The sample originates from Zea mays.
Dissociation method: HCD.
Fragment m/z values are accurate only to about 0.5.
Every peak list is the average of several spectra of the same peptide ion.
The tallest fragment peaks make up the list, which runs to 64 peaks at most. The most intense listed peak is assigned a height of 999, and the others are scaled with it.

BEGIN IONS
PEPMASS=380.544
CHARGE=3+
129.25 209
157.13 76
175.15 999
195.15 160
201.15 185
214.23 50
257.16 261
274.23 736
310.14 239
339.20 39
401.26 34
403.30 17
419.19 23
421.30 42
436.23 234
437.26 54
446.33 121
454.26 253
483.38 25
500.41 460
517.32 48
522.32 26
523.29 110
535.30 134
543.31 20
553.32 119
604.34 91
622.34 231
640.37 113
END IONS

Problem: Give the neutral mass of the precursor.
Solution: With 1.00728 as the proton mass, (m/z − 1.00728) × 3 = 1138.610 Da.

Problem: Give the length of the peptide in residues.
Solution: 11 residues in total.

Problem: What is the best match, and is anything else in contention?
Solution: GDHGSVSLLVR
Chance of being right: 99%

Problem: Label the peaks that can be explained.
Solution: y1+ = 175.15, y2+ = 274.23, y4+ = 500.41, b3+ = 310.14, b5+ = 454.26, b6+ = 553.32, b7+ = 640.37, y1-H2O+ = 157.13, y2-NH3+ = 257.16, b5-H2O+ = 436.23, b6-H2O+ = 535.30, b7-H2O+ = 622.34, a4+ = 339.20, b5-H2O+ isotope = 437.26

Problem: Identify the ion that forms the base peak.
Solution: The peak at m/z 175.15 is y1+: the last residue (R), charge 1+.

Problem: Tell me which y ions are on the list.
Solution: y1, y2 and y4.

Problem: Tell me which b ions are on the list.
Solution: b3, b5, b6 and b7.